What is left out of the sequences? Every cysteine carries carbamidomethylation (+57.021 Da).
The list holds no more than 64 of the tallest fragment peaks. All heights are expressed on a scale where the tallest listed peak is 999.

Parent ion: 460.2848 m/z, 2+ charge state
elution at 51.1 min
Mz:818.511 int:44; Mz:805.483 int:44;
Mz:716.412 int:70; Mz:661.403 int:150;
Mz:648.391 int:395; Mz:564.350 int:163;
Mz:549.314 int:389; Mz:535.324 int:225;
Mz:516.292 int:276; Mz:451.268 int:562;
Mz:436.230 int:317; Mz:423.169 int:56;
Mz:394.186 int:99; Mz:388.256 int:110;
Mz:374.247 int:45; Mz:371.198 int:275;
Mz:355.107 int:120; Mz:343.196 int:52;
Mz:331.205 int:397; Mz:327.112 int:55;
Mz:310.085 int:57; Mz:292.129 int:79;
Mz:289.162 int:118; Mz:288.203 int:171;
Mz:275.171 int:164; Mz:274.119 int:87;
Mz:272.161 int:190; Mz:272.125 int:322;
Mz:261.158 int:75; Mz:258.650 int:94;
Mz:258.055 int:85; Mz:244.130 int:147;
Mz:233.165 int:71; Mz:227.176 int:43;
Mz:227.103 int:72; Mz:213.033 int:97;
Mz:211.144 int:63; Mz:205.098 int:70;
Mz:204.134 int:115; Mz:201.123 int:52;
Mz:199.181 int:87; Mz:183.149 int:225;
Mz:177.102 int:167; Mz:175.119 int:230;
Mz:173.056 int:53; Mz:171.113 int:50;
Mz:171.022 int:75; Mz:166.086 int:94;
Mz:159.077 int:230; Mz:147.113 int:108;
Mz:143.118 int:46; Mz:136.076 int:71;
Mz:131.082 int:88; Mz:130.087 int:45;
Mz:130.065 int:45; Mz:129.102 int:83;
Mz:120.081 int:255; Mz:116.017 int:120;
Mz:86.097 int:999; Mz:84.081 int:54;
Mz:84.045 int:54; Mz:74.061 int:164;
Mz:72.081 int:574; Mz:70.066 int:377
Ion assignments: y1 147.113, y2 204.134, y3 275.171, y4 388.256, y5 535.324, y8 818.511, b2 159.077, b3 272.161, y1-H2O 129.102, y1-NH3 130.087, a1 74.061, a2 131.082, imm K-NH3 84.081, imm L/I 86.097, imm F 120.081
Candidates, best first:
1. TGLLFLAGK (prob. 99%)
Monoisotopic mass: 918.5539 Da
Precursor mass error: +1.3 ppm
Intensity explained: 28%
Backbone bonds with an ion: 8 of 8
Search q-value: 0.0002

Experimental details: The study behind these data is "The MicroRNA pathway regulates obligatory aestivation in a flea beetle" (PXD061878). Taxon: Psylliodes chrysocephalus. The digesting enzyme was trypsin. Note that the data were acquired on Q Exactive with HCD fragmentation.